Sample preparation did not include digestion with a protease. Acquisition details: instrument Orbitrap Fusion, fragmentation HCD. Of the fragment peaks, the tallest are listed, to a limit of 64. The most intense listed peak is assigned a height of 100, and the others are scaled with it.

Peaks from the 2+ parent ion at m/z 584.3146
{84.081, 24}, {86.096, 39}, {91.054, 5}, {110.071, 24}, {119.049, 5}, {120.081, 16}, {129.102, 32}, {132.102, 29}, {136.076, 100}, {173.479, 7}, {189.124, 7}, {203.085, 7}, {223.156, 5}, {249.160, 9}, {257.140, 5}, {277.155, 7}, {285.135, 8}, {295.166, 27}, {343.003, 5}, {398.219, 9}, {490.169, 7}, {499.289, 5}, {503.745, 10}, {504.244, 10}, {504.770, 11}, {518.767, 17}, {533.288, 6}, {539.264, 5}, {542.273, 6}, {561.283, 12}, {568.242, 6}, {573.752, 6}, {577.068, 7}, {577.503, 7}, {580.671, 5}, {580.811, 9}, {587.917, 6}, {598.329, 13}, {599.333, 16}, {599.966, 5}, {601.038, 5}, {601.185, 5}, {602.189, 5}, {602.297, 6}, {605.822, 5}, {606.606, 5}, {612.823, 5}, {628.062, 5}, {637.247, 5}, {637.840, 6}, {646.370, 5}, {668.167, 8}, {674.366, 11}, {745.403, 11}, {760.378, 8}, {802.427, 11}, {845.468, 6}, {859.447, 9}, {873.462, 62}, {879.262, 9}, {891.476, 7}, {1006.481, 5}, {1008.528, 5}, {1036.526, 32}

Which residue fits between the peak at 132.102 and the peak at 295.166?
The residue mass of tyrosine (Y) is 163.063, which matches the gap of 163.064.

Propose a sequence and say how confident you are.
YLFHIAGAYL
Match probability: 0.99

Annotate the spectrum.
136.076 (imm Y), 873.462 (b8), 86.096 (imm L/I), 1036.526 (b9), 132.102 (y1), 295.166 (y2), 110.071 (imm H), 518.767 (b9++), 120.081 (imm F), 561.283 (b4), 745.403 (b6), 802.427 (b7), 674.366 (b5), 249.160 (a2), 398.219 (internal LFH), 285.135 (internal FH), 277.155 (b2), 891.476 (y8), 845.468 (a8), 533.288 (a4), 1008.528 (a9), 646.370 (a5), 257.140 (internal FH-CO)

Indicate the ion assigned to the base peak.
The m/z 136.076 peak is imm Y, meaning the immonium ion of tyrosine.

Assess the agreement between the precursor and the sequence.
The deviation from the calculated m/z of 584.3135 is +1.9 ppm.

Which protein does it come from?
Translocating chain-associated membrane protein 1 (TRAM1, Q15629), residues 203 to 212.

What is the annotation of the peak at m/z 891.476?
Assignment for m/z 891.476: y8, i.e. the last 8 residues (FHIAGAYL), charge 1+.